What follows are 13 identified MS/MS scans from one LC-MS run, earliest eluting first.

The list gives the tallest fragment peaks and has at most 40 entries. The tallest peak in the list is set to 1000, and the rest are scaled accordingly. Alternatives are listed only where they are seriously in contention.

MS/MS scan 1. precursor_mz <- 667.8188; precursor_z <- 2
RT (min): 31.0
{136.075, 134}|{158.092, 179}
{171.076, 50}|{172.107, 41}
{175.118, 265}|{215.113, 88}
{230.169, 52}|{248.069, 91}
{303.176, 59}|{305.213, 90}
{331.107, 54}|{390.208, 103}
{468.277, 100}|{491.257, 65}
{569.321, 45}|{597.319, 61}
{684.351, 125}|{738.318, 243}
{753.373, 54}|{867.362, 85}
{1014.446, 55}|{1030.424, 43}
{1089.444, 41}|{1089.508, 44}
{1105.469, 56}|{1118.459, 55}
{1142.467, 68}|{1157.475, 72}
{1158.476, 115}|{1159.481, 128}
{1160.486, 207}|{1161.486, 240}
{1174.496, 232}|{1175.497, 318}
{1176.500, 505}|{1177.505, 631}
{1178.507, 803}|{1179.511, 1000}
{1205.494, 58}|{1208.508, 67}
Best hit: (tmtpro)-YESC(cam)TSAGR - 0.99
PTMs: a TMTpro tag on the N-terminus and carbamidomethylation on C4
Precursor error: -2.0 ppm
Bonds covered: 7 of 8
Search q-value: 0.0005
Observed mass: 1333.623 Da
Assignments:
m/z 136.075: Imm-Y
m/z 158.092: y1-NH3+
m/z 175.118: y1+
m/z 215.113: y2-NH3+
m/z 303.176: y3+
m/z 305.213: cleaved tag
m/z 390.208: y4+
m/z 468.277: b1+
m/z 491.257: y5+
m/z 569.321: a2+
m/z 597.319: b2+
m/z 684.351: b3+
m/z 738.318: y7+
m/z 867.362: y8+
m/z 1014.446: b6-H2O+

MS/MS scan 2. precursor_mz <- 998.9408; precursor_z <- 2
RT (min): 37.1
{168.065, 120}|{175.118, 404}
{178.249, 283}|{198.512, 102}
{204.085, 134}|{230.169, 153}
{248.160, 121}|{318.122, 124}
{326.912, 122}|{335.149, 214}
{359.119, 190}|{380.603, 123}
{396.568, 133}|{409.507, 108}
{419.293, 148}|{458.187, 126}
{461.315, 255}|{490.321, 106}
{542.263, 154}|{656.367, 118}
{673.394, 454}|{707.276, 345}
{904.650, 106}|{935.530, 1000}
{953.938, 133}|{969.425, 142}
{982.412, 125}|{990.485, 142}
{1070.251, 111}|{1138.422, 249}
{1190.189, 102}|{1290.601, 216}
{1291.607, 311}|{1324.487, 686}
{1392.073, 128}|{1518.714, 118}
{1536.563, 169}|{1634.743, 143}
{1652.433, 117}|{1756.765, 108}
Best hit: (tmtpro)-RPDGEGC(cam)VDENEC(cam)R - 0.90
PTMs: a TMTpro tag on the N-terminus, carbamidomethylation on C7 and carbamidomethylation on C13
Precursor error: -1.4 ppm
Bonds covered: 6 of 13
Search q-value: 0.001
Observed mass: 1995.867 Da
Assignments:
m/z 175.118: y1+
m/z 318.122: y2-NH3+
m/z 335.149: y2+
m/z 359.119: DEN internal
m/z 458.187: VDEN internal
m/z 461.315: b1+
m/z 656.367: b3-NH3+
m/z 673.394: b3+
m/z 707.276: y5+
m/z 1138.422: y9+
m/z 1290.601: b9+
m/z 1291.607: b9+ iso1
m/z 1324.487: y11+
m/z 1536.563: y13+

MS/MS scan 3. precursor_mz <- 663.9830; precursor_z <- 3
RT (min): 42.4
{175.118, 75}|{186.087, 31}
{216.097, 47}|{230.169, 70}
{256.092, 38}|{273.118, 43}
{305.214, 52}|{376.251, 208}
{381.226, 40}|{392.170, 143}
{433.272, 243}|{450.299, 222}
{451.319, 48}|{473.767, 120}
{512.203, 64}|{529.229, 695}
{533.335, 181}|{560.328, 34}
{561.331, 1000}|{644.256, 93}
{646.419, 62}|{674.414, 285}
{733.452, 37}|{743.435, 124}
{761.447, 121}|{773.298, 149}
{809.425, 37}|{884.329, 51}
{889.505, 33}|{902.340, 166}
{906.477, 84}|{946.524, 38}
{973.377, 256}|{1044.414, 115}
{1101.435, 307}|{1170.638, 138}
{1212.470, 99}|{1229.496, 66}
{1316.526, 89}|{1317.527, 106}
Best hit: (tmtpro)-AGQLSQGAAEEDHGC(cam)R - 0.99
PTMs: a TMTpro tag on the N-terminus and carbamidomethylation on C15
Precursor error: -1.2 ppm
Bonds covered: 14 of 15
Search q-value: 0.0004
Observed mass: 1988.927 Da
Assignments:
m/z 175.118: y1+
m/z 186.087: GQ internal
m/z 216.097: SQ internal
m/z 273.118: SQG internal
m/z 305.214: cleaved tag
m/z 376.251: b1+
m/z 392.170: y3+
m/z 433.272: b2+
m/z 512.203: y4-NH3+
m/z 529.229: y4+
m/z 533.335: a3+
m/z 561.331: b3+
m/z 644.256: y5+
m/z 646.419: a4+
m/z 674.414: b4+
m/z 733.452: a5+
m/z 743.435: b5-H2O+
m/z 761.447: b5+
m/z 773.298: y6+
m/z 884.329: y7-H2O+
m/z 889.505: b6+
m/z 902.340: y7+
m/z 946.524: b7+
m/z 973.377: y8+
m/z 1044.414: y9+
m/z 1101.435: y10+
m/z 1212.470: y11-NH3+
m/z 1229.496: y11+
m/z 1316.526: y12+
m/z 1317.527: y12+ iso1

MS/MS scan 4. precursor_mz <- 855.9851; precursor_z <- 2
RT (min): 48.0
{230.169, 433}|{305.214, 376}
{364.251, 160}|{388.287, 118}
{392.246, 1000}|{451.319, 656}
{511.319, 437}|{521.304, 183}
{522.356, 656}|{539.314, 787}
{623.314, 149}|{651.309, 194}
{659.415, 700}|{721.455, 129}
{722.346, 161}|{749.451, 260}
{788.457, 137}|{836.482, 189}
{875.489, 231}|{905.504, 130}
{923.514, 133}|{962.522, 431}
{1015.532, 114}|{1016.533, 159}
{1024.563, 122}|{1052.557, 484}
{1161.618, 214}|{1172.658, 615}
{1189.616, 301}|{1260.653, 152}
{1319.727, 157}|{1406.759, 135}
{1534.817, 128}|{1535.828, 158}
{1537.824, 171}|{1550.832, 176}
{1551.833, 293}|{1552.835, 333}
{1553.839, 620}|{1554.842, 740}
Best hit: (tmtpro)-SFPLSSEHAK(tmtpro) - 0.99
PTMs: a TMTpro tag on the N-terminus and a TMTpro tag on K10
Precursor error: -2.4 ppm
Bonds covered: 8 of 9
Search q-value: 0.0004
Observed mass: 1709.956 Da
Assignments:
m/z 305.214: cleaved tag
m/z 364.251: a1+
m/z 392.246: b1+
m/z 451.319: y1+
m/z 511.319: a2+
m/z 521.304: b2-H2O+
m/z 522.356: y2+
m/z 539.314: b2+
m/z 651.309: PLSSEH internal
m/z 659.415: y3+
m/z 721.455: a4+
m/z 749.451: b4+
m/z 788.457: y4+
m/z 836.482: b5+
m/z 875.489: y5+
m/z 905.504: b6-H2O+
m/z 923.514: b6+
m/z 962.522: y6+
m/z 1024.563: a7+
m/z 1052.557: b7+
m/z 1161.618: a8+
m/z 1172.658: y8+
m/z 1189.616: b8+
m/z 1260.653: b9+
m/z 1319.727: y9+

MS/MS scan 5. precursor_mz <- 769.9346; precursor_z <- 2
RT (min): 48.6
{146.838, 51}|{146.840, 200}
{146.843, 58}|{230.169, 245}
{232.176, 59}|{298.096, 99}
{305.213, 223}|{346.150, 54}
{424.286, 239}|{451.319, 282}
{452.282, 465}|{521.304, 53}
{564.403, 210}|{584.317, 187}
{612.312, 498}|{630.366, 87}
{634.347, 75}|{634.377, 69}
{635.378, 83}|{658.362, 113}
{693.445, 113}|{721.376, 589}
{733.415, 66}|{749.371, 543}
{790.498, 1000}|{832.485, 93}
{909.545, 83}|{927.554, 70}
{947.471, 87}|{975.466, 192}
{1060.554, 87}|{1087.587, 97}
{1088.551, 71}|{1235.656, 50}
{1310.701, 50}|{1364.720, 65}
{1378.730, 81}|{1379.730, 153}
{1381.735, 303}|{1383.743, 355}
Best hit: (tmtpro)-FC(cam)HPELK(tmtpro) - 0.99
PTMs: a TMTpro tag on the N-terminus, carbamidomethylation on C2 and a TMTpro tag on K7
Precursor error: -1.7 ppm
Bonds covered: 6 of 6
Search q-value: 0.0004
Observed mass: 1537.855 Da
Assignments:
m/z 298.096: C(cam)H internal
m/z 305.213: cleaved tag
m/z 424.286: a1+
m/z 451.319: y1+
m/z 452.282: b1+
m/z 564.403: y2+
m/z 584.317: a2+
m/z 612.312: b2+
m/z 693.445: y3+
m/z 721.376: a3+
m/z 749.371: b3+
m/z 790.498: y4+
m/z 909.545: y5-H2O+
m/z 927.554: y5+
m/z 947.471: a5+
m/z 975.466: b5+
m/z 1060.554: a6+
m/z 1087.587: y6+
m/z 1088.551: b6+

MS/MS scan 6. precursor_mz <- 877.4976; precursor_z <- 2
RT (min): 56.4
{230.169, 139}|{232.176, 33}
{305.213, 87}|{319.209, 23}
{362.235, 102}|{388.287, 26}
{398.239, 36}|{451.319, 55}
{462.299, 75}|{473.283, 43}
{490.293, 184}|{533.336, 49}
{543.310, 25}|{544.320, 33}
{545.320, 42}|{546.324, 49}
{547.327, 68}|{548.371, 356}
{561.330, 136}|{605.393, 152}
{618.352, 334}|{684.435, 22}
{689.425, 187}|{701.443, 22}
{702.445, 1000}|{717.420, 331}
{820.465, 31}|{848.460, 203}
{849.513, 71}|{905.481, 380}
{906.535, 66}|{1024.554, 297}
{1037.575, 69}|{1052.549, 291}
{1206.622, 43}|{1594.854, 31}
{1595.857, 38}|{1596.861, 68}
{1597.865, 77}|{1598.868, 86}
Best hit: (tmtpro)-GQAGVMGFPGPK(tmtpro) - 0.99
PTMs: a TMTpro tag on the N-terminus and a TMTpro tag on K12
Precursor error: -2.0 ppm
Bonds covered: 11 of 11
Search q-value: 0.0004
Observed mass: 1752.981 Da
Assignments:
m/z 305.213: cleaved tag
m/z 362.235: b1+
m/z 451.319: y1+
m/z 462.299: a2+
m/z 490.293: b2+
m/z 533.336: a3+
m/z 548.371: y2+
m/z 561.330: b3+
m/z 605.393: y3+
m/z 618.352: b4+
m/z 684.435: y4-H2O+
m/z 689.425: a5+
m/z 702.445: y4+
m/z 717.420: b5+
m/z 820.465: a6+
m/z 848.460: b6+
m/z 849.513: y5+
m/z 905.481: b7+
m/z 906.535: y6+
m/z 1024.554: a8+
m/z 1037.575: y7+
m/z 1052.549: b8+
m/z 1206.622: b10+

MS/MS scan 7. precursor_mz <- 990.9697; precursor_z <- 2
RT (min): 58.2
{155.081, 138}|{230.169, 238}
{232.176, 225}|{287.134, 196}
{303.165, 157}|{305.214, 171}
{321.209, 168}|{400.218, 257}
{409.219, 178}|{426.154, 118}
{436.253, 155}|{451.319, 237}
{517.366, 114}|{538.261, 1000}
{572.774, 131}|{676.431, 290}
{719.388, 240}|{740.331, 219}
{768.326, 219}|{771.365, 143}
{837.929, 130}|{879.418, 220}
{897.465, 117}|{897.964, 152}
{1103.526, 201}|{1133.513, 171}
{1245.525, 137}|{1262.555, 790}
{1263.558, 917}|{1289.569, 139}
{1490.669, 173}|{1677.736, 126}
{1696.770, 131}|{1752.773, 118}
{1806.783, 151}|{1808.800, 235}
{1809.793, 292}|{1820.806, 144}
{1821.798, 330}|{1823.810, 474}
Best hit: (tmtpro)-GELDC(cam)HQLADSFRE - 0.90
PTMs: a TMTpro tag on the N-terminus and carbamidomethylation on C5
Precursor error: -4.2 ppm
Bonds covered: 5 of 13
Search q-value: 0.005
Observed mass: 1979.925 Da
Assignments:
m/z 287.134: y2-NH3+
m/z 305.214: cleaved tag
m/z 426.154: C(cam)HQ internal
m/z 538.261: y4+
m/z 572.774: b7++
m/z 719.388: b4+
m/z 879.418: b5+
m/z 1245.525: y10-NH3+
m/z 1262.555: y10+
m/z 1263.558: y10+ iso1
m/z 1490.669: y12+

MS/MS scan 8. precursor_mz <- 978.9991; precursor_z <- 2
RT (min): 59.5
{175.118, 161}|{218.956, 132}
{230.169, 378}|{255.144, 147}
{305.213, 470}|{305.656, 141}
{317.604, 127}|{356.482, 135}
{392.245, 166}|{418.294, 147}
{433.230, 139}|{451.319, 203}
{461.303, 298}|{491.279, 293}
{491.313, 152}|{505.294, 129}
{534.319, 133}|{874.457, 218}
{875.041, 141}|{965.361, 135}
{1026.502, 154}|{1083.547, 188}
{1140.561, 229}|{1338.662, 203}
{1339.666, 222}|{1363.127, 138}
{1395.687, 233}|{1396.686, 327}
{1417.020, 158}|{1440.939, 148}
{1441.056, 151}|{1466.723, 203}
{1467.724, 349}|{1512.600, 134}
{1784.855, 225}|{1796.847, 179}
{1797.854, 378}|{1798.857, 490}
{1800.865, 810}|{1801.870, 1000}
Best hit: (tmtpro)-GEAGPTGPMGAMGPLGPR - 0.90
PTMs: a TMTpro tag on the N-terminus
Precursor error: -2.3 ppm
Bonds covered: 6 of 17
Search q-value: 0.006
Observed mass: 1955.984 Da
Assignments:
m/z 175.118: y1+
m/z 255.144: y2-NH3+
m/z 305.213: cleaved tag
m/z 491.279: b2+
m/z 534.319: a3+
m/z 874.457: b7+
m/z 1083.547: y11+
m/z 1140.561: y12+
m/z 1338.662: y14+
m/z 1339.666: y14+ iso1
m/z 1395.687: y15+
m/z 1396.686: y15+ iso1
m/z 1466.723: y16+
m/z 1467.724: y16+ iso1

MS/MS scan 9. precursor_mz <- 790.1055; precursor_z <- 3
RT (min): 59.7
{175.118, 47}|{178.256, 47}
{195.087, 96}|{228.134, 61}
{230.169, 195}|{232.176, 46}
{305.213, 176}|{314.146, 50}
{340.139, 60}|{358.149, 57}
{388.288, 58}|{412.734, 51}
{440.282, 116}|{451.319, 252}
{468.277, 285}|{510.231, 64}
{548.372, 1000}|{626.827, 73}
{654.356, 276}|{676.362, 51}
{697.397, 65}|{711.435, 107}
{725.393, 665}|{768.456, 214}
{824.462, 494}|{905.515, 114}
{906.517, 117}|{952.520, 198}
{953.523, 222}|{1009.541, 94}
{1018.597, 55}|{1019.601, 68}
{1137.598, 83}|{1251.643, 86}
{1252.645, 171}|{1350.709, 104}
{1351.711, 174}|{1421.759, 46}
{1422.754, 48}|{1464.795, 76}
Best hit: (tmtpro)-YWAVQGQNVLHGYPK(tmtpro) - 0.99
PTMs: a TMTpro tag on the N-terminus and a TMTpro tag on K15
Precursor error: -1.6 ppm
Bonds covered: 14 of 14
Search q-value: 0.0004
Observed mass: 2367.295 Da
Assignments:
m/z 195.087: HG internal
m/z 228.134: VQ internal
m/z 305.213: cleaved tag
m/z 314.146: QGQ internal
m/z 358.149: HGY internal
m/z 440.282: a1+
m/z 451.319: y1+
m/z 468.277: b1+
m/z 548.372: y2+
m/z 654.356: b2+
m/z 697.397: a3+
m/z 711.435: y3+
m/z 725.393: b3+
m/z 768.456: y4+
m/z 824.462: b4+
m/z 905.515: y5+
m/z 906.517: y5+ iso1
m/z 952.520: b5+
m/z 953.523: b5+ iso1
m/z 1009.541: b6+
m/z 1018.597: y6+
m/z 1019.601: y6+ iso1
m/z 1137.598: b7+
m/z 1251.643: b8+
m/z 1350.709: b9+

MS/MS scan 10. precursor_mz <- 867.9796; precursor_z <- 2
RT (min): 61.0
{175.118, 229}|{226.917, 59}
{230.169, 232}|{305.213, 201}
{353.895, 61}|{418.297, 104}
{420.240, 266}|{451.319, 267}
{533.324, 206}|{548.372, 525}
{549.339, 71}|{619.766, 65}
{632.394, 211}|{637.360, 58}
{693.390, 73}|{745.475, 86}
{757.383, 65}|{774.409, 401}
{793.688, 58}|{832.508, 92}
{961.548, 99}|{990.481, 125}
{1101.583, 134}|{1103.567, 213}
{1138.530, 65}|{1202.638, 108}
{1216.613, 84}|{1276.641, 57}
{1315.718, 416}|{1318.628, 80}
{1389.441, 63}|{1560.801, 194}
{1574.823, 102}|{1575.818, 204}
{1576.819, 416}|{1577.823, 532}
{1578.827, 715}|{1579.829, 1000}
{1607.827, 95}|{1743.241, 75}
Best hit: (tmtpro)-DLVLSEPSSQSLR - 0.99
PTMs: a TMTpro tag on the N-terminus
Precursor error: -2.2 ppm
Bonds covered: 7 of 12
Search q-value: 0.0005
Observed mass: 1733.945 Da
Assignments:
m/z 175.118: y1+
m/z 305.213: cleaved tag
m/z 420.240: b1+
m/z 533.324: b2+
m/z 632.394: b3+
m/z 745.475: b4+
m/z 757.383: y7-NH3+
m/z 774.409: y7+
m/z 832.508: b5+
m/z 961.548: b6+
m/z 990.481: y9+
m/z 1103.567: y10+
m/z 1202.638: y11+
m/z 1315.718: y12+

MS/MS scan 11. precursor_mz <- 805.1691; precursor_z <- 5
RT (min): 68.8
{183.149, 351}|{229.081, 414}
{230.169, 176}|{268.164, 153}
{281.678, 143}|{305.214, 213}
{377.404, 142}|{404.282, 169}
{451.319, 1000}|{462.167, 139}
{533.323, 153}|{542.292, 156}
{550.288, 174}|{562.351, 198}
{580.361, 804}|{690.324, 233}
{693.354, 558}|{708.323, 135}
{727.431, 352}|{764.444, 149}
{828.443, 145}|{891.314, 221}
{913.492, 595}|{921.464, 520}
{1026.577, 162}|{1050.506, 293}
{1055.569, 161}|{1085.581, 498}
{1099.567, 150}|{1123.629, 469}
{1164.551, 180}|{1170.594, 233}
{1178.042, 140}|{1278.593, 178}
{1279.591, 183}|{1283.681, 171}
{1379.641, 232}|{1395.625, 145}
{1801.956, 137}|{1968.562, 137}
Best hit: (tmtpro)-VC(cam)ELDENNTPM(ox)C(cam)VC(cam)QDPTSC(cam)PAPIGEFEK(tmtpro) - 0.90
PTMs: a TMTpro tag on the N-terminus, carbamidomethylation on C2, oxidation on M11, carbamidomethylation on C12, carbamidomethylation on C14, carbamidomethylation on C20 and a TMTpro tag on K29
Precursor error: -1.9 ppm
Bonds covered: 13 of 28
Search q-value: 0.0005
Observed mass: 4020.809 Da
Assignments:
m/z 268.164: PIG internal
m/z 281.678: y2-H2O++
m/z 305.214: cleaved tag
m/z 404.282: b1+
m/z 451.319: y1+
m/z 562.351: y2-H2O+
m/z 580.361: y2+
m/z 693.354: b3+
m/z 727.431: y3+
m/z 913.492: y5+
m/z 921.464: b5+
m/z 1026.577: y6+
m/z 1050.506: b6+
m/z 1123.629: y7+
m/z 1164.551: b7+
m/z 1278.593: b8+
m/z 1279.591: b8+ iso1
m/z 1379.641: b9+

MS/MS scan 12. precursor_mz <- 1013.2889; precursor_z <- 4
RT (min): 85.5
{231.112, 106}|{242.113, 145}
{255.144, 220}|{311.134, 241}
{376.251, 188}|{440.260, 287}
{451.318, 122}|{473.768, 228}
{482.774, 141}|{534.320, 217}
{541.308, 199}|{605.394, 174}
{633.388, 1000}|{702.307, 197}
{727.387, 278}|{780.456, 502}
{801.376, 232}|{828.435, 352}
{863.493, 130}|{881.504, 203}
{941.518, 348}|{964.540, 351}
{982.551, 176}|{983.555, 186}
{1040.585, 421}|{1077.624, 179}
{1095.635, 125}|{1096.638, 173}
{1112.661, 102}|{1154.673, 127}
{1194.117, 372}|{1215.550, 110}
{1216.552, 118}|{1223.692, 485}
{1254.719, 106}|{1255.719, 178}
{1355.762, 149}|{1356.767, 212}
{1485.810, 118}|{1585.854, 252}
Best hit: (tmtpro)-ATGVFTTLQPGSSIPPYNTEVTETTIVITWTPAPR - 0.99
PTMs: a TMTpro tag on the N-terminus
Precursor error: -1.4 ppm
Bonds covered: 17 of 34
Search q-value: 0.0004
Observed mass: 4049.126 Da
Assignments:
m/z 242.113: PGS internal
m/z 255.144: y2-NH3+
m/z 376.251: b1+
m/z 440.260: y4+
m/z 534.320: b3+
m/z 541.308: y5+
m/z 605.394: a4+
m/z 633.388: b4+
m/z 702.307: PPYNTE internal
m/z 727.387: y6+
m/z 780.456: b5+
m/z 828.435: y7+
m/z 863.493: b6-H2O+
m/z 881.504: b6+
m/z 941.518: y8+
m/z 964.540: b7-H2O+
m/z 982.551: b7+
m/z 983.555: b7+ iso1
m/z 1040.585: y9+
m/z 1077.624: b8-H2O+
m/z 1095.635: b8+
m/z 1223.692: b9+
m/z 1254.719: y11+
m/z 1355.762: y12+
m/z 1356.767: y12+ iso1
m/z 1585.854: y14+

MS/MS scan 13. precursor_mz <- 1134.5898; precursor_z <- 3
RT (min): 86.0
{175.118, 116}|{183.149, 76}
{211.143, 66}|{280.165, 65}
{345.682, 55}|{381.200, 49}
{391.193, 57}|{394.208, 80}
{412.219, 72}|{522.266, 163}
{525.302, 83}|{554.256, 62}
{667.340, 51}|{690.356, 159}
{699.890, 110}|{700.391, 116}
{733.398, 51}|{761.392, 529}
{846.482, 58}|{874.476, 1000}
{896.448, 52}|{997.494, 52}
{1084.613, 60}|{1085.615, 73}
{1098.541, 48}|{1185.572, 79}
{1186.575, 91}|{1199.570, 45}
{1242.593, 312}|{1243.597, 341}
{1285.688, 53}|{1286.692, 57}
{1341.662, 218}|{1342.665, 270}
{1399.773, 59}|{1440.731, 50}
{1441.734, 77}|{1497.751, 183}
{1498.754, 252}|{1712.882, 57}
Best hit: (tmtpro)-GC(cam)PAALPLSNLYETLGVVGSTTTQLYTDR - 0.99
PTMs: a TMTpro tag on the N-terminus and carbamidomethylation on C2
Precursor error: -1.0 ppm
Bonds covered: 18 of 28
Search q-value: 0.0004
Observed mass: 3400.748 Da
Assignments:
m/z 175.118: y1+
m/z 183.149: LP-CO internal
m/z 211.143: LP internal
m/z 391.193: y3+
m/z 412.219: PLSN internal
m/z 522.266: b2+
m/z 525.302: PLSNL internal
m/z 554.256: y4+
m/z 667.340: y5+
m/z 690.356: b4+
m/z 733.398: a5+
m/z 761.392: b5+
m/z 846.482: a6+
m/z 874.476: b6+
m/z 896.448: y7+
m/z 997.494: y8+
m/z 1084.613: b8+
m/z 1085.615: b8+ iso1
m/z 1098.541: y9+
m/z 1185.572: y10+
m/z 1186.575: y10+ iso1
m/z 1242.593: y11+
m/z 1243.597: y11+ iso1
m/z 1285.688: b10+
m/z 1286.692: b10+ iso1
m/z 1341.662: y12+
m/z 1342.665: y12+ iso1
m/z 1440.731: y13+
m/z 1441.734: y13+ iso1
m/z 1497.751: y14+
m/z 1498.754: y14+ iso1

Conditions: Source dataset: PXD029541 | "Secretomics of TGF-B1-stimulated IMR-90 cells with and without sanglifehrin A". Organism: Homo sapiens. Cleaved with trypsin.